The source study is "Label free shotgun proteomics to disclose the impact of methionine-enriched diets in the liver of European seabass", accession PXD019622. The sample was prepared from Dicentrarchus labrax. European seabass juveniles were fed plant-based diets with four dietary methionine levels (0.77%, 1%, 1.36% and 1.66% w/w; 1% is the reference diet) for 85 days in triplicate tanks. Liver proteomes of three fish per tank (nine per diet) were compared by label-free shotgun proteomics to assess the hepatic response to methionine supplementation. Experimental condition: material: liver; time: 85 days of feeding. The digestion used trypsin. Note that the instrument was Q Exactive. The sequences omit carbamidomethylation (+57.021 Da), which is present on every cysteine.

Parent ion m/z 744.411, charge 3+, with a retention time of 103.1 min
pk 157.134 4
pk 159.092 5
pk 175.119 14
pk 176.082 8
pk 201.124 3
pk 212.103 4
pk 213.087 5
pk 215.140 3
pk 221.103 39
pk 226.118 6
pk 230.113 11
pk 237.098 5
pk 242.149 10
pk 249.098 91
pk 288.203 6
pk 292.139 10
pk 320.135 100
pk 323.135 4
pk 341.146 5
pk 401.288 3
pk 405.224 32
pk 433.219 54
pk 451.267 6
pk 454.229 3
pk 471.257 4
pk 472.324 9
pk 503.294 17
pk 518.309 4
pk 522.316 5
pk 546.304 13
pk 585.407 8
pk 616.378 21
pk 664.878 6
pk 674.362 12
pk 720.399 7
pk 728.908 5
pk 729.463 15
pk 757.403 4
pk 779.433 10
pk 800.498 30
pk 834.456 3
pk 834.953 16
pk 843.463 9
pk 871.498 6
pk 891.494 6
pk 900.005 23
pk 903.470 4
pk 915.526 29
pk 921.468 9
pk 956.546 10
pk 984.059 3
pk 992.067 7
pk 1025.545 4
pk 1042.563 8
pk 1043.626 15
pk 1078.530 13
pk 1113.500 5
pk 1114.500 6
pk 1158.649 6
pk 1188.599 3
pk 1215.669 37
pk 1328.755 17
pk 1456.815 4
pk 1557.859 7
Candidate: [Gln->pyro-Glu]-QHALLQTQLGDKDALINTLR (prob. 0.99)
Chemical formula: C97H163N29O31
Theoretical neutral mass: 2230.2070 Da
Cleavages seen: 17 of 19
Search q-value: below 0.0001
Residues whose order the peaks leave open: Q1-H2, N17-T18
Peak identities: {"b_3": 320.135, "b_2": 249.098, "b_4": 433.219, "a_2": 221.103, "y_11": 1215.669, "a_4": 405.224, "y_7": 800.498, "y_8": 915.526, "y_16 2+": 900.005, "y_5": 616.378, "y_4": 503.294, "y_12": 1328.755, "y_15-NH3 2+": 834.953, "y_9": 1043.626, "y_6": 729.463, "y_1": 175.119, "b_5": 546.304, "b_6": 674.362, "internal QT": 230.113, "a_3": 292.139, "y_14 2+": 779.433, "internal LQ": 242.149, "y_17 2+": 956.546, "y_15 2+": 843.463, "y_18 2+": 992.067, "y_14": 1557.859, "y_13-NH3 2+": 720.399, "y_12 2+": 664.878, "y_10": 1158.649, "y_2": 288.203, "y_16-NH3 2+": 891.494, "y_13 2+": 728.908, "y_9 2+": 522.316, "a_5": 518.309, "internal QT-H2O": 212.103, "internal LQTQ": 471.257, "b_8": 903.470, "y_13": 1456.815, "b_7-H2O": 757.403, "y_15-H2O 2+": 834.456, "b_11": 1188.599}
Likely also present: ITVHPGWTGELGNGNDIAILR (3+, m/z 745.06): b_2 215.140, y_3 401.288, b_4 451.267, y_4 472.324, y_5 585.407, y_8 871.498, y_10 1042.563, b_10 1078.530